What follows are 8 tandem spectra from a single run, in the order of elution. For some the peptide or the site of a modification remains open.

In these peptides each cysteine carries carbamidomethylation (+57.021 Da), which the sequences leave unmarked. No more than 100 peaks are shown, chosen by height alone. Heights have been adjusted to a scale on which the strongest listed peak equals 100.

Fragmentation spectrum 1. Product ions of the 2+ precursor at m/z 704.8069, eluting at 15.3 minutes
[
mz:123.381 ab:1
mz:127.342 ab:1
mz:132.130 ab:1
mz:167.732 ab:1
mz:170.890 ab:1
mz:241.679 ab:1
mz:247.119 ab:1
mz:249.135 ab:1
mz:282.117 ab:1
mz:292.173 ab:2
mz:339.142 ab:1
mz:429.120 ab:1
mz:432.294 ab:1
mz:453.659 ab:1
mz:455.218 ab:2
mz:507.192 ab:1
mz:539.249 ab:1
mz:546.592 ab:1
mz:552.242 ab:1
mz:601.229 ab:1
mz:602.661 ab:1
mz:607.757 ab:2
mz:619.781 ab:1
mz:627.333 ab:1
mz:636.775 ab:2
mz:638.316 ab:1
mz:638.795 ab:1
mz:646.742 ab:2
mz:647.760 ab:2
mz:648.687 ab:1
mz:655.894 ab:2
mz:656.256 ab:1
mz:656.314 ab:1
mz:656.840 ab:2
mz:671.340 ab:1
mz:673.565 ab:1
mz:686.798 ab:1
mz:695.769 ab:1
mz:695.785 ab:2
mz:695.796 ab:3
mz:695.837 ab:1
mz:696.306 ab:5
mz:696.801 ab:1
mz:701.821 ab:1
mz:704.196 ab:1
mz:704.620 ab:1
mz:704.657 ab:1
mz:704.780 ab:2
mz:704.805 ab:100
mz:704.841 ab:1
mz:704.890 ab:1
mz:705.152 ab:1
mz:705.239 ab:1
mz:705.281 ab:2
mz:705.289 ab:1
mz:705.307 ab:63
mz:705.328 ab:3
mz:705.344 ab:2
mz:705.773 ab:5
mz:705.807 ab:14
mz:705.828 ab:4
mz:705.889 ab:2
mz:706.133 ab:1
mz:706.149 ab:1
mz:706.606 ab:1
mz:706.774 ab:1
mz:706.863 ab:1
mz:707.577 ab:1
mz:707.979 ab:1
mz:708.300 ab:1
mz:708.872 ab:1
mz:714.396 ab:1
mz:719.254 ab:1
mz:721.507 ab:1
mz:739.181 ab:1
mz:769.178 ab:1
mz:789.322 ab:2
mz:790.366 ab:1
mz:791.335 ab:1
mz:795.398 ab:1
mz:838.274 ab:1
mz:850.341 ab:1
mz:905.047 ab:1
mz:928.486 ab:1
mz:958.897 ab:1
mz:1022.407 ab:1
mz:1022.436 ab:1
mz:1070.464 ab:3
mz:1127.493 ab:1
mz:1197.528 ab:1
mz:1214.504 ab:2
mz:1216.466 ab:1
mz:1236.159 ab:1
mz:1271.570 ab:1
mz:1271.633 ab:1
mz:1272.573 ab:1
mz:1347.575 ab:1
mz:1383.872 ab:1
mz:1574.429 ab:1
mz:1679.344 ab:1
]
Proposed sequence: HGSGPPSSGGGLY[+79.9663]R 0.90
Modifications: phosphorylation on Y13 | Theoretical neutral mass: 1407.5932 Da | Bond coverage: 4 of 13 | Species: Homo sapiens
Labelled peaks:
695.80,prec-H2O++
1070.46,y10+
789.32,y7+
607.76,y12++
1214.50,y12+
282.12,b3+
1216.47,b13-H2O+
339.14,b4+
1127.49,y11+

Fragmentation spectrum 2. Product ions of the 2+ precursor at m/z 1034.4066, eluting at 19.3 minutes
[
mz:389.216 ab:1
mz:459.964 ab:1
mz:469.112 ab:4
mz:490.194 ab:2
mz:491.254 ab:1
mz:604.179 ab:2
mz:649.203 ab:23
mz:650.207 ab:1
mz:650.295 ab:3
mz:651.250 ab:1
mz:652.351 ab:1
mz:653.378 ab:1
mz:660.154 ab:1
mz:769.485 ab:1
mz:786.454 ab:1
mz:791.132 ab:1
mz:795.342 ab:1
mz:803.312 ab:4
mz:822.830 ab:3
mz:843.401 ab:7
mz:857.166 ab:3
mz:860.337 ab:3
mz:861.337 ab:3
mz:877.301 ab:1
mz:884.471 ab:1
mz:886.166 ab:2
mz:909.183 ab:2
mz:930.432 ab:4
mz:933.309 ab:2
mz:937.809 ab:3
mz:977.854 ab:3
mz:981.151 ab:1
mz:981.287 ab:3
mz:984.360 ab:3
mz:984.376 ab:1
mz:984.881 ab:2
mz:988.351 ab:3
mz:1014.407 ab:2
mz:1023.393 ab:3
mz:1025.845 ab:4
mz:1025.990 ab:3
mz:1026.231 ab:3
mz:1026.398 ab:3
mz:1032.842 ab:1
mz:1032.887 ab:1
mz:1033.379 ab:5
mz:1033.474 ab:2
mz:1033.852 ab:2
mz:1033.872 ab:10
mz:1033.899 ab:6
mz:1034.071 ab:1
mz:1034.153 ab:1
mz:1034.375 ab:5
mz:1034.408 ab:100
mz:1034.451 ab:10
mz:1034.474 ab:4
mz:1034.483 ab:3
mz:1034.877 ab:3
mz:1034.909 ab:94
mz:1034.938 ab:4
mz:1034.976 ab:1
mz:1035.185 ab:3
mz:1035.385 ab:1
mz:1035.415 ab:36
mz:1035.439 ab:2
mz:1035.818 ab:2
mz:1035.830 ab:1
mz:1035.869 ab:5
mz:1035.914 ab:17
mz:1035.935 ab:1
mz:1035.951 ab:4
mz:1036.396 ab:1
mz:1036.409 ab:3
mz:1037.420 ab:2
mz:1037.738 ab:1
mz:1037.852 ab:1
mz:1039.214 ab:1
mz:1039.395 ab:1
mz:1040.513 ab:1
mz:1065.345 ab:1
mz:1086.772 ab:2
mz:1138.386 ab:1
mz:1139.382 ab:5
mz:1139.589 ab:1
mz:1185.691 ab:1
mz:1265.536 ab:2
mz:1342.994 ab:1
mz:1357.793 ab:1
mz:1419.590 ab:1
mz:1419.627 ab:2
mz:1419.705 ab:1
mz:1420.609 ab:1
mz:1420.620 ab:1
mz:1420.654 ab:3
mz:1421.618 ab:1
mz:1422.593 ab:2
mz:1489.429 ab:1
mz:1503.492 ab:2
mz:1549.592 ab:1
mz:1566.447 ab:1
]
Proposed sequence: GYQGY[+79.9663]PGGDYSGGPQDGGAGK 0.80 / GY[+79.9663]QGYPGGDYSGGPQDGGAGK 0.10
The doubt is over which residue is modified.
Species: Homo sapiens
Labelled peaks (first sequence):
1034.41,prec++
649.20,b5+
843.40,y10+
930.43,y11+
822.83,y17-H2O++
860.34,y18++
1265.54,y14+
490.19,int PGGDY
1419.63,y16+
1138.39,b10+
1420.62,y16+ isotope
389.22,y5+
650.21,b5+ isotope
1421.62,y16+ 2nd isotope

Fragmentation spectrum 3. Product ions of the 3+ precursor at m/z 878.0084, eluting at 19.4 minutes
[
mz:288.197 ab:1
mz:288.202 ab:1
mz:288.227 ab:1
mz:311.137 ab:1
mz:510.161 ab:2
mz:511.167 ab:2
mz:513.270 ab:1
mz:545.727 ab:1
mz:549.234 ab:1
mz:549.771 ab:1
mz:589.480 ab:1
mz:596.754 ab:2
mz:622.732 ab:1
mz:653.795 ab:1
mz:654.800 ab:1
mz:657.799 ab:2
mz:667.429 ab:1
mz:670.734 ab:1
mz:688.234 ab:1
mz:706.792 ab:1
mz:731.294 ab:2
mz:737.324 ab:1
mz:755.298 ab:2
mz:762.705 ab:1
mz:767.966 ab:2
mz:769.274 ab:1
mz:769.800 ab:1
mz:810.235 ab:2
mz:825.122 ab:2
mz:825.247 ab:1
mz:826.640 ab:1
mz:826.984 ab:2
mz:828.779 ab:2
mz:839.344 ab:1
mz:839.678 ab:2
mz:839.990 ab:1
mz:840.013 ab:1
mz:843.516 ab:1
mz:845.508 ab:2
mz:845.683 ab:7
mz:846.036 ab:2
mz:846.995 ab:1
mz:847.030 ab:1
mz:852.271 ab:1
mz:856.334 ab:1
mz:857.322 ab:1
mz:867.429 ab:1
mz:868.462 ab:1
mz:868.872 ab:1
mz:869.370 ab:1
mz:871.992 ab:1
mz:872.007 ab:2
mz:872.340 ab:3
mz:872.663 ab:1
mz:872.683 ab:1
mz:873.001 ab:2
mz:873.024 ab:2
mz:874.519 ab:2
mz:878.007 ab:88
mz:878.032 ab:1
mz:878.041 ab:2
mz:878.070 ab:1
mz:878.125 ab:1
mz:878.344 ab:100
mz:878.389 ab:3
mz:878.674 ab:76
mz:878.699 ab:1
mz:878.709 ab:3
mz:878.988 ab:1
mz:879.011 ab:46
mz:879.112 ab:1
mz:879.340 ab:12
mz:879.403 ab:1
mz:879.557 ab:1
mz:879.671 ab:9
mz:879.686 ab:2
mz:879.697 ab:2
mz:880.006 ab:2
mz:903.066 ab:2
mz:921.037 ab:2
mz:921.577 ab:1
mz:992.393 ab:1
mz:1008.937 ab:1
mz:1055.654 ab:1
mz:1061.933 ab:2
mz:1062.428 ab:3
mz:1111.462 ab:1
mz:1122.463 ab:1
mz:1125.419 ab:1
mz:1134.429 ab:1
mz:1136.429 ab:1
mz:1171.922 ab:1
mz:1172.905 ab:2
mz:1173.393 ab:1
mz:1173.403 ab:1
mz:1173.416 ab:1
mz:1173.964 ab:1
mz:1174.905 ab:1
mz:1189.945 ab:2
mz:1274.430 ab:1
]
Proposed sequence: GPTSS[+79.9663]PCEEEGDEGEEDRTSDLR 0.70 / GPTS[+79.9663]SPCEEEGDEGEEDRTSDLR 0.15 / GPT[+79.9663]SSPCEEEGDEGEEDRTSDLR 0.05
The doubt is over which residue is modified.
Species: Homo sapiens
Labelled peaks (first sequence):
878.01,prec+++
1062.43,y18++ isotope
872.34,prec-NH3+++
1172.91,b21++
872.01,prec-H2O+++
1061.93,y18++
510.16,b5+
1173.42,b21++ isotope
868.87,y15++
1136.43,y19-H2O++
653.80,y11++
288.20,y2+
826.64,y21+++
869.37,y15++ isotope
1173.40,b21++ isotope

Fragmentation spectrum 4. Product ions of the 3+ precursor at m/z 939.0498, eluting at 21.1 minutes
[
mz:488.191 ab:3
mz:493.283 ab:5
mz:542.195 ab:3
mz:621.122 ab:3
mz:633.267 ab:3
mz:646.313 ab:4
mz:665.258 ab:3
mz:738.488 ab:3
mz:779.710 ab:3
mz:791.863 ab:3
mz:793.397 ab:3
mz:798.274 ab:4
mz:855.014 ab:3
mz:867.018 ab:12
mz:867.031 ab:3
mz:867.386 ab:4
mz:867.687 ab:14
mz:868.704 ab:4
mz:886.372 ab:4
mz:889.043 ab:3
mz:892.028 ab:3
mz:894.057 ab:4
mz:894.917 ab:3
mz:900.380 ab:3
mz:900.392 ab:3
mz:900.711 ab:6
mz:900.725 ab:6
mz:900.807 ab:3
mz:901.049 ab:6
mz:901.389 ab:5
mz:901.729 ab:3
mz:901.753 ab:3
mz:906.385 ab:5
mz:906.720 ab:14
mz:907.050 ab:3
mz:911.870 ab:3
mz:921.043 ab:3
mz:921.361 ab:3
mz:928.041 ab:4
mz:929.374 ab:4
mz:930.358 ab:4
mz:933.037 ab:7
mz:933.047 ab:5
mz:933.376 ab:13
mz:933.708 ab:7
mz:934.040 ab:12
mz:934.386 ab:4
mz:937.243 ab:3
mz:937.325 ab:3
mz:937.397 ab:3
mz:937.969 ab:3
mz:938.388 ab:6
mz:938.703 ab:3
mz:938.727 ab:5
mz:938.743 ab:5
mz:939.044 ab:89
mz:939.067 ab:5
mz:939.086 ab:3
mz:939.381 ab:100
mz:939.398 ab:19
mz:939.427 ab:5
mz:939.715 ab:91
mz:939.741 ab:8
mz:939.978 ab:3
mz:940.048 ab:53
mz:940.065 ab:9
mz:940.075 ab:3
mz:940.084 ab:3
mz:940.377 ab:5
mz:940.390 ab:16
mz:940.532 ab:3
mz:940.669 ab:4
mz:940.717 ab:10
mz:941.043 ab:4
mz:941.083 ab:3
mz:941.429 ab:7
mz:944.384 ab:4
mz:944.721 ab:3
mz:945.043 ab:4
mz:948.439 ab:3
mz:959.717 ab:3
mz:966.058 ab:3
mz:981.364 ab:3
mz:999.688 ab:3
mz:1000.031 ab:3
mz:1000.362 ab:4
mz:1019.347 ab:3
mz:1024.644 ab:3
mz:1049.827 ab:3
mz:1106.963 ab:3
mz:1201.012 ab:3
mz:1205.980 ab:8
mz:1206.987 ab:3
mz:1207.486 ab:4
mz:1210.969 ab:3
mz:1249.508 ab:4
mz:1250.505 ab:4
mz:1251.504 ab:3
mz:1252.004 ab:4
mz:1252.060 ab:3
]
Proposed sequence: SETSTSDNTETYQENTSSS[+79.9663]GHPTFK 0.20 / SETSTSDNTETYQENTS[+79.9663]SSGHPTFK 0.20 / SETSTSDNTETYQENTSS[+79.9663]SGHPTFK 0.20 / SETSTSDNTETYQENT[+79.9663]SSSGHPTFK 0.05
The doubt is over which residue is modified.
Labelled peaks (first sequence):
939.38,prec+++ isotope
939.72,prec+++ 2nd isotope
939.04,prec+++
940.05,prec+++ 3rd isotope
906.72,prec-H3PO4+++ isotope
933.38,prec-NH3+++
867.02,y23+++
934.04,prec-NH3+++ 2nd isotope
1205.98,y21++
933.71,prec-NH3+++ isotope
906.39,prec-H3PO4+++
933.05,prec-H2O+++
1249.51,y22++
907.05,prec-H3PO4+++ 2nd isotope
488.19,b5-H2O+
948.44,y17-H3PO4++
1210.97,b22++

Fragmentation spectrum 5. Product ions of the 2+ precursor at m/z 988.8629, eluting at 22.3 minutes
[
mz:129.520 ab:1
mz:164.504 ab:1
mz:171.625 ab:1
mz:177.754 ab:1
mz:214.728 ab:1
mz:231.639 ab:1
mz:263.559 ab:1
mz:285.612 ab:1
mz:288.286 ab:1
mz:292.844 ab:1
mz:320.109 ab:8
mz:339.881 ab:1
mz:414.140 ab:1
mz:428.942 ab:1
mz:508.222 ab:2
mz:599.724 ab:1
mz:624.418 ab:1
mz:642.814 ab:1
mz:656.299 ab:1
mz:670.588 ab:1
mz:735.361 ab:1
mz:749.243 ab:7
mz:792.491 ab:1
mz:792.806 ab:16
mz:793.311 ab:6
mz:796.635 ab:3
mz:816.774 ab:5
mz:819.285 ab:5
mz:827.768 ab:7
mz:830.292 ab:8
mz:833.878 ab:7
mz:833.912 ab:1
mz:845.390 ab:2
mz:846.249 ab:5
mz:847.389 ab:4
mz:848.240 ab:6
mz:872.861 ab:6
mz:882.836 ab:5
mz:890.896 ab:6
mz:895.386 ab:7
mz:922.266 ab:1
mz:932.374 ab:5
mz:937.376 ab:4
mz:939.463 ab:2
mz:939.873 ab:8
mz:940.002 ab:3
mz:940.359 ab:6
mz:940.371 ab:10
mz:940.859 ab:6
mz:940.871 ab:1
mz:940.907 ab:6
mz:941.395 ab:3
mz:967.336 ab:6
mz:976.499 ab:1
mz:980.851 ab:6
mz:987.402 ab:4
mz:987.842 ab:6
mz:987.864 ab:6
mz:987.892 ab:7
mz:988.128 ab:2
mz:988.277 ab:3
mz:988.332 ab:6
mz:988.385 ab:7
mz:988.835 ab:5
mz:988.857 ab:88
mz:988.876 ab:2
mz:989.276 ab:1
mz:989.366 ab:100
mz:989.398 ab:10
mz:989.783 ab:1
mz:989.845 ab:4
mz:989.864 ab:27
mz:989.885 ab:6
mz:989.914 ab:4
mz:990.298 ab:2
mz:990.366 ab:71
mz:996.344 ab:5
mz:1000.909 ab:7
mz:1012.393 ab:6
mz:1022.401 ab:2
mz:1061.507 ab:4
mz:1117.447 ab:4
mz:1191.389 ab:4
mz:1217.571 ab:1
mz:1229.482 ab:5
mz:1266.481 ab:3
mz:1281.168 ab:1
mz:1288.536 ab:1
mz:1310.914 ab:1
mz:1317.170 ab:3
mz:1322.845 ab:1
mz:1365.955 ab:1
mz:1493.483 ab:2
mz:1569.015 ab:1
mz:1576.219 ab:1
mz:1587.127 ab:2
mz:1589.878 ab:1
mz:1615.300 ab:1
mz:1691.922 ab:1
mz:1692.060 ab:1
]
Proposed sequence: DLTHS[+79.9663]DSES[+79.9663]SLHMSDR 0.60 / DLT[+79.9663]HSDSES[+79.9663]SLHMSDR 0.10
The doubt is over which residue is modified.
Labelled peaks (first sequence):
989.37,prec++ isotope
988.86,prec++
940.37,prec-H3PO4++ isotope
939.87,prec-H3PO4++
749.24,b6+
1012.39,y8+
845.39,y7+
508.22,y4+
1493.48,y12-NH3+
940.87,prec-H3PO4++ 2nd isotope

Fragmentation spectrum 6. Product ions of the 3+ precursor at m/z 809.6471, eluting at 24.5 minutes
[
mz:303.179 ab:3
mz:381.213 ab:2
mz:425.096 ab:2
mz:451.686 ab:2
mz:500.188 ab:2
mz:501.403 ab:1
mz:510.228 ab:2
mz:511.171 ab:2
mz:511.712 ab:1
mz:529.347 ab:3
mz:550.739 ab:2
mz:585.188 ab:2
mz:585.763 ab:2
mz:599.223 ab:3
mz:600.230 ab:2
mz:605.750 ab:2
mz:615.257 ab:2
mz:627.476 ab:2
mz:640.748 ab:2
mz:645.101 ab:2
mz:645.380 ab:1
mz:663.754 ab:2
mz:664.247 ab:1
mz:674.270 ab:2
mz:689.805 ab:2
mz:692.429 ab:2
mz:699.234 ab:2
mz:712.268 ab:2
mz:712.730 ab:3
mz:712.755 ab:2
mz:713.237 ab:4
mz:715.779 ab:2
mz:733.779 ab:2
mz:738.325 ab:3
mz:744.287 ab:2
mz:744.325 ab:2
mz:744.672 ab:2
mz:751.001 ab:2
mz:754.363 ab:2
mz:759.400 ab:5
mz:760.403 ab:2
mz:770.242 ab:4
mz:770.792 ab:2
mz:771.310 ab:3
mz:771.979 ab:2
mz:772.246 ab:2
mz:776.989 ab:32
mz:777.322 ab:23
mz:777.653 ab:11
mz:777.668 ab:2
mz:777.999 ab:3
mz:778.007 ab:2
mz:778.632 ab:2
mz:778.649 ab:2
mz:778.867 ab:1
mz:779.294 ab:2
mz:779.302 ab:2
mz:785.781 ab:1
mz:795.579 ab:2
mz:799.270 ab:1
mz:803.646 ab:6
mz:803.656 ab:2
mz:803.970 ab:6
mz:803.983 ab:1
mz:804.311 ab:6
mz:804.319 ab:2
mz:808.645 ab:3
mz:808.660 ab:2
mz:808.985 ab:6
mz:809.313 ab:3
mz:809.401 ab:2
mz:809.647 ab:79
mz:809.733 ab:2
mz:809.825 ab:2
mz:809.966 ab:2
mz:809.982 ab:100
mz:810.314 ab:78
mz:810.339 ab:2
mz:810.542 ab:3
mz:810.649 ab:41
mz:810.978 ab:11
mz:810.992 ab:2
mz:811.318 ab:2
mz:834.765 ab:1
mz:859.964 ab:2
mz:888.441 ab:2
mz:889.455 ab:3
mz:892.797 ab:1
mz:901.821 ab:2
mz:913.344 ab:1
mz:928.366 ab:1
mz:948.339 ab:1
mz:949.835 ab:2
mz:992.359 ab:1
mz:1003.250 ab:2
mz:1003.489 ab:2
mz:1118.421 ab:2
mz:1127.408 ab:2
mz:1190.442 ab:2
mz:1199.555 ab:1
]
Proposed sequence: RKTSS[+79.9663]DDES[+79.9663]EEDEDDLLQR 0.55 / RKTS[+79.9663]SDDES[+79.9663]EEDEDDLLQR 0.15 / RKTS[+79.9663]S[+79.9663]DDESEEDEDDLLQR 0.10 / RKT[+79.9663]SSDDES[+79.9663]EEDEDDLLQR 0.05
The doubt is over which residue is modified.
Species: Homo sapiens
Labelled peaks (first sequence):
809.65,prec+++
776.99,prec-H3PO4+++
777.32,prec-H3PO4+++ isotope
777.65,prec-H3PO4+++ 2nd isotope
803.65,prec-H2O+++
803.97,prec-NH3+++
804.31,prec-NH3+++ isotope
759.40,y6+
770.24,b12++
713.24,b11++ isotope
599.22,b10-H3PO4++
712.73,b11++
529.35,y4+
303.18,y2+
1127.41,y18-NH3++
888.44,y7+
770.79,y12-NH3++
663.75,b11-H3PO4++
760.40,y6+ isotope
804.32,prec-H2O+++ 2nd isotope
1003.49,y8+
779.30,y12++
500.19,b8++
834.77,b13++
803.98,prec-H2O+++ isotope
785.78,b13-H3PO4++

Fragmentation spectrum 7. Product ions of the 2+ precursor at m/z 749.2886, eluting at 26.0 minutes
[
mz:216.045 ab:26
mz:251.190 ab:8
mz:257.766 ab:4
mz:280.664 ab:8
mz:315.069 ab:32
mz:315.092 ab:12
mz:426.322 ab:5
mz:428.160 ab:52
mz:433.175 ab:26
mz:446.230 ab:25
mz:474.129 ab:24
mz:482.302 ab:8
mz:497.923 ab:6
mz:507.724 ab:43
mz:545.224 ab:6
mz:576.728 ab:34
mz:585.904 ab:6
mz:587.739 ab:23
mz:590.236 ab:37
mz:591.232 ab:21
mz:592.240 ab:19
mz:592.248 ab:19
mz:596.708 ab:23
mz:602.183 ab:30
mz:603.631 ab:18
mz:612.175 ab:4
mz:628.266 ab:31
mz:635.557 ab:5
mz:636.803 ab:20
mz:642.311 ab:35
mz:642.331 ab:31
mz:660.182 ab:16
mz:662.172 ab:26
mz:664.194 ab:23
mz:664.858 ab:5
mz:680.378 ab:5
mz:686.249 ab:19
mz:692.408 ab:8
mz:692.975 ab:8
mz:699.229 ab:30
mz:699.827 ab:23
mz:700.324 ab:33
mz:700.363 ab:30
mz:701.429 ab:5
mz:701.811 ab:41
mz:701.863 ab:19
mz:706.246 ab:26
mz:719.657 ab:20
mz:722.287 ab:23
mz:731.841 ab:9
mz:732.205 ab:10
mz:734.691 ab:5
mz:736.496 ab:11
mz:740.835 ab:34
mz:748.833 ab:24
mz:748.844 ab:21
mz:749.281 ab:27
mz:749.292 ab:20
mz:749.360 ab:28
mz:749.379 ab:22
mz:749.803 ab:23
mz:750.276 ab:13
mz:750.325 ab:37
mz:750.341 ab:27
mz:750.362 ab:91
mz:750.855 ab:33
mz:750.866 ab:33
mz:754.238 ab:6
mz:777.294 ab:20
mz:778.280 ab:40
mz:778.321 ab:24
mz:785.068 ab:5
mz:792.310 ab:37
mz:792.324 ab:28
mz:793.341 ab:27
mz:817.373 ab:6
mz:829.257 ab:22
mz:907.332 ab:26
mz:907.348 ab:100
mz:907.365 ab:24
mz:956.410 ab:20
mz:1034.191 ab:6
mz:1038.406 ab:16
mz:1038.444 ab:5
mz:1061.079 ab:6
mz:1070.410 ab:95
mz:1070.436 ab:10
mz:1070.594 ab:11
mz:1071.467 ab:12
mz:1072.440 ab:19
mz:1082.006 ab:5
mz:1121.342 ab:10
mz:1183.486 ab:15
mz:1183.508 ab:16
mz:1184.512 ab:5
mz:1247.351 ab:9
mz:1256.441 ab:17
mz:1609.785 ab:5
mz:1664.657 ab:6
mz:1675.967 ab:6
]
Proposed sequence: Y[+79.9663]ALYDATY[+79.9663]ETK 0.95
Modifications: phosphorylation on Y1 and phosphorylation on Y8 | Theoretical neutral mass: 1496.5514 Da | Bond coverage: 6 of 10
Labelled peaks:
907.35,y7+
1070.41,y8+
428.16,b3+
315.07,b2+
792.32,y6+
749.28,prec++
216.05,a1+
706.25,b5+
474.13,int TY[+79.9663]E
591.23,b4+
777.29,b6+
749.29,a6+
592.25,y9++
1183.49,y9+
1121.34,b8+

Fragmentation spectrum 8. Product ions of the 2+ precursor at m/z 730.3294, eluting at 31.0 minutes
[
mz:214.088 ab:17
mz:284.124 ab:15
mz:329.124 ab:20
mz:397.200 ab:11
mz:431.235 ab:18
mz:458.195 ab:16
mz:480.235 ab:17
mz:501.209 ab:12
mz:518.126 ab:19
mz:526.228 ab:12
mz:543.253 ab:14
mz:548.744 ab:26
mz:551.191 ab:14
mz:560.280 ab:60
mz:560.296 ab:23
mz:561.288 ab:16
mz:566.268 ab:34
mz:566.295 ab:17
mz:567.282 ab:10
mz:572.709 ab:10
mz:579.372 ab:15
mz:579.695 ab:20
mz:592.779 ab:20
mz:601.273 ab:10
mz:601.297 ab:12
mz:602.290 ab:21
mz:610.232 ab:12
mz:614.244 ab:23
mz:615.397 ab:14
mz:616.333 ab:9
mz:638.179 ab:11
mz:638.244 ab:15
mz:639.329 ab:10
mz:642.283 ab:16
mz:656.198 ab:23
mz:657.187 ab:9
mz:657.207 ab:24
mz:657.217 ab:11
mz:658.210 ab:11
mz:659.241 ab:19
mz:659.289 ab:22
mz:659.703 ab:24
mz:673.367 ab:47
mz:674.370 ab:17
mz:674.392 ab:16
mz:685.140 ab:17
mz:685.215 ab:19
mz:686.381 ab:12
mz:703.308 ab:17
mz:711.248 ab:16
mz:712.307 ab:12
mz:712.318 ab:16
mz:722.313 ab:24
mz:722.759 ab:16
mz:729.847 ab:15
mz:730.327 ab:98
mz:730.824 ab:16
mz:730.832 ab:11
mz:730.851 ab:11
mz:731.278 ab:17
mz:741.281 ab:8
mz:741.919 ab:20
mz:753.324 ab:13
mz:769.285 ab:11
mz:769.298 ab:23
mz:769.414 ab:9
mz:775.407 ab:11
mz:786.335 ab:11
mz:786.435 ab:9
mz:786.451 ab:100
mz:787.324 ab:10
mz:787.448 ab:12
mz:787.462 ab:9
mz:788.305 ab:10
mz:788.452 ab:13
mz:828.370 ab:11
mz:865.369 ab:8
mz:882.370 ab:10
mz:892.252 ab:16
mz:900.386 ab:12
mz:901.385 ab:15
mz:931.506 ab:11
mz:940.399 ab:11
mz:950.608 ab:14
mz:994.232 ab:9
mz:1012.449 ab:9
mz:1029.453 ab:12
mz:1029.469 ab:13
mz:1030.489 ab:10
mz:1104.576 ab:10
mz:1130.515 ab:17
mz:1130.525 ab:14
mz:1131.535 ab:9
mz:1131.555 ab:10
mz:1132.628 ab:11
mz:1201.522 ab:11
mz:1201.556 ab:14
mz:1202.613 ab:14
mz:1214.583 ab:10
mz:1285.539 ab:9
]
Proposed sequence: EEATY[+79.9663]LLEQQR 0.99
Modifications: phosphorylation on Y5 | Theoretical neutral mass: 1458.6392 Da | Bond coverage: 8 of 10 | Species: Homo sapiens
Labelled peaks:
786.45,y6+
730.33,prec++
560.28,y4+
673.37,y5+
656.20,b5-H2O+
592.78,y9-NH3++
431.24,y3+
674.37,y5+ isotope
561.29,y4+ isotope
730.82,prec++ isotope
1130.53,y8+
1201.56,y9+
543.25,y4-NH3+
1029.47,y7+
900.39,b7+
787.45,y6+ isotope
730.83,prec++ isotope
769.29,b6-H2O+
882.37,b7-H2O+
601.27,y9++
1012.45,y7-NH3+
1285.54,b10+
769.41,y6-NH3+
1131.54,y8+ isotope

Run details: The biological source of the sample is Homo sapiens. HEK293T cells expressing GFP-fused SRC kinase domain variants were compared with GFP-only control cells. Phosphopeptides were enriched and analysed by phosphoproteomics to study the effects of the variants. Lysate digested with EasyPep Mini kit; phosphopeptides enriched with High-Select TiO2 kit; LC-MS/MS. Sample conditions: strain: HEK293T; material: cell lysate; extract: TiO2 phosphopeptide enrichment. Protein cleavage by trypsin.